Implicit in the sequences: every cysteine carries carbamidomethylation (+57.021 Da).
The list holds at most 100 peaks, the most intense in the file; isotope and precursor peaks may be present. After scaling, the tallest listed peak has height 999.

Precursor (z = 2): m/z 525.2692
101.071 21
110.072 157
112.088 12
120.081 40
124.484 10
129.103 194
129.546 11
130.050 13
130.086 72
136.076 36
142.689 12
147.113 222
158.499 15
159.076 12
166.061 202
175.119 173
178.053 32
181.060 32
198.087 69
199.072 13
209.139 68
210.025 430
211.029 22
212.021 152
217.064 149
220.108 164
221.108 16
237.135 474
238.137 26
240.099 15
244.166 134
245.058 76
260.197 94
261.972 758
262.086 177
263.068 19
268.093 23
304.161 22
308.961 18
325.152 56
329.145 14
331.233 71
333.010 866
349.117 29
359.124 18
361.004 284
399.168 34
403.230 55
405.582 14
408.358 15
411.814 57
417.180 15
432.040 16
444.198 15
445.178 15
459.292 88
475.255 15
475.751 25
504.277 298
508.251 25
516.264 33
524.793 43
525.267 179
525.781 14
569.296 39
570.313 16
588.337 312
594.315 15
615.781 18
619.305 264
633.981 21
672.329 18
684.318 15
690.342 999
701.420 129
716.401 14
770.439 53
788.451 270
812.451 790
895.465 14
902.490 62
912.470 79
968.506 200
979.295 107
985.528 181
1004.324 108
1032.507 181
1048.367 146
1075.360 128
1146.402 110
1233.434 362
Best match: M(ox)NSIEQALK - confident, 99%
Modifications: oxidation on M1; Formula: C43H76N12O16S; Calculated mass: 1048.5223 Da; Precursor error: +1.5 ppm; Cleavages seen: 8 of 8; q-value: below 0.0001; Order not shown by the fragments: none
Interpreted peaks: 101.071 -> imm. Q, 129.103 -> y1-H2O, 130.086 -> y1-NH3, 147.113 -> y1, 198.087 -> b2-CH4SO, 245.058 -> b2-NH3, 260.197 -> y2, 262.086 -> b2, 331.233 -> y3, 349.117 -> b3, 445.178 -> b4-NH3, 459.292 -> y4, 516.264 -> parent-H2O(2+), 525.267 -> parent(2+), 588.337 -> y5, 701.420 -> y6, 770.439 -> y7-H2O, 788.451 -> y7, 902.490 -> y8

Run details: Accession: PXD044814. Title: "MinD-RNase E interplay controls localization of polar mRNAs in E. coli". The biological material was derived from Escherichia coli. Recorded for this sample: strain: chi1488 (minicell-producing); material: minicells (cell poles); extract: anti-GFP pull-down of MS2-GFP-bound RNA, on-bead tryptic digest. The enzyme used for digestion was trypsin. Source instrument: Q Exactive Plus. The peak lists were processed by MaxQuant, which moves fragments of known charge to their 1+ m/z.